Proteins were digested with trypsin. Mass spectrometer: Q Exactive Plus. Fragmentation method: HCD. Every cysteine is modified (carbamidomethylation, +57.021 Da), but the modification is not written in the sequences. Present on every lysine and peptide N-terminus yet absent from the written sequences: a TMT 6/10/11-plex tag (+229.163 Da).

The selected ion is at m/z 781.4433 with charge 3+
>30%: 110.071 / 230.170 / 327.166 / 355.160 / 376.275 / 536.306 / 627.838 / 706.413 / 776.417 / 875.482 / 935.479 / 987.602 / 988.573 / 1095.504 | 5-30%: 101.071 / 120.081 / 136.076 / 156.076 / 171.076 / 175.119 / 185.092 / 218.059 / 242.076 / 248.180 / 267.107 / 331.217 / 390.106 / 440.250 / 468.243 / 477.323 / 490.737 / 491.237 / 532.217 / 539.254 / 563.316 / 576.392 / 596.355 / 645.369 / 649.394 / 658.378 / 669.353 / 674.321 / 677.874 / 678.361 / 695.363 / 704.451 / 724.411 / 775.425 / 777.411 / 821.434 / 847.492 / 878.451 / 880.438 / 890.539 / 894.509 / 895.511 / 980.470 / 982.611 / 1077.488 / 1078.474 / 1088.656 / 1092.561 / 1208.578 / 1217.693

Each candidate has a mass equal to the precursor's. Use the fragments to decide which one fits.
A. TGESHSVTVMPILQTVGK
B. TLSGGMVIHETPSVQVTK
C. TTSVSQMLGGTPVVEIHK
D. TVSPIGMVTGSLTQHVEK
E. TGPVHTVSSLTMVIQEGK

Chosen: B (TLSGGMVIHETPSVQVTK). Matched b and y fragment ions: 2 for A, 17 for B, 2 for C, 2 for D and 2 for E.

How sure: firm, 99%
Fragment assignments: 101.071 -> immonium Q, 110.071 -> immonium H, 185.092 -> internal PS, 230.170 -> cleaved tag, 267.107 -> internal HE, 331.217 -> b1, 376.275 -> y1, 477.323 -> y2, 563.316 -> b9^2+, 576.392 -> y3, 627.838 -> b10^2+, 645.369 -> b5, 669.353 -> b11-H2O^2+, 677.874 -> y10^2+, 678.361 -> b11^2+, 704.451 -> y4, 776.417 -> b6, 847.492 -> a7, 875.482 -> b7, 890.539 -> y6, 987.602 -> y7, 988.573 -> b8, 1088.656 -> y8, 1217.693 -> y9